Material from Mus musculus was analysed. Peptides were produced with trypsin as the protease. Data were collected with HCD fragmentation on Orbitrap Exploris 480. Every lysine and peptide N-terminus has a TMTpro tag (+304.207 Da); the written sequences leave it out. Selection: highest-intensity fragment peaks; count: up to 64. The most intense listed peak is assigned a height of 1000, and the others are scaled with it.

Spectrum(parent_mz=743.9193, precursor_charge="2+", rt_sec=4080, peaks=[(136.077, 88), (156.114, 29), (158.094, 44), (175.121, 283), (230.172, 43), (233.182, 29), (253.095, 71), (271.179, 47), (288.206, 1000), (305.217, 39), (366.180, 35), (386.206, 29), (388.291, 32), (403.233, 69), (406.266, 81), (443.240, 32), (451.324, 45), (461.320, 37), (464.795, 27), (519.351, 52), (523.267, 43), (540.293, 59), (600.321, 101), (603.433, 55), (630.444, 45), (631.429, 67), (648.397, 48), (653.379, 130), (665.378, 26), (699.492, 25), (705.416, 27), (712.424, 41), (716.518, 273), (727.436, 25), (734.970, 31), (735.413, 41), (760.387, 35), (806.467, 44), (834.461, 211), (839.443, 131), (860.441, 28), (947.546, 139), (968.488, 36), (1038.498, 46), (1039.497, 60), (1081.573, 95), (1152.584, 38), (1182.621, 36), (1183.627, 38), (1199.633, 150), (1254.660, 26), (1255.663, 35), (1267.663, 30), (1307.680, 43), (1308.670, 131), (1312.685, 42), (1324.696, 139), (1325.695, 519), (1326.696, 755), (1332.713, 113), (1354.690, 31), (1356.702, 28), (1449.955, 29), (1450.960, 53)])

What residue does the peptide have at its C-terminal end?
Arginine, symbol R.

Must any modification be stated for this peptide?
Negative.

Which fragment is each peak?
| m/z | ion |
|---|---|
| 288.206 | y2 |
| 175.121 | y1 |
| 834.461 | b5 |
| 1199.633 | b8 |
| 947.546 | b6 |
| 839.443 | y7 |
| 653.379 | y5 |
| 600.321 | b8^2+ |
| 1081.573 | y9 |
| 406.266 | b1 |
| 253.095 | int(HD) |
| 403.233 | y3 |
| 540.293 | y4 |
| 519.351 | b2 |
| 648.397 | b3 |
| 271.179 | y2-NH3 |
| 806.467 | a5 |
| 158.094 | y1-NH3 |
| 523.267 | y4-NH3 |
| 735.413 | precursor-NH3^2+ |
| 305.217 | whole tag |
| 968.488 | y8 |
| 366.180 | int(LHD) |
| 386.206 | y3-NH3 |
| 705.416 | b4 |

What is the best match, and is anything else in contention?
TLEGELHDLR
Reliability: very high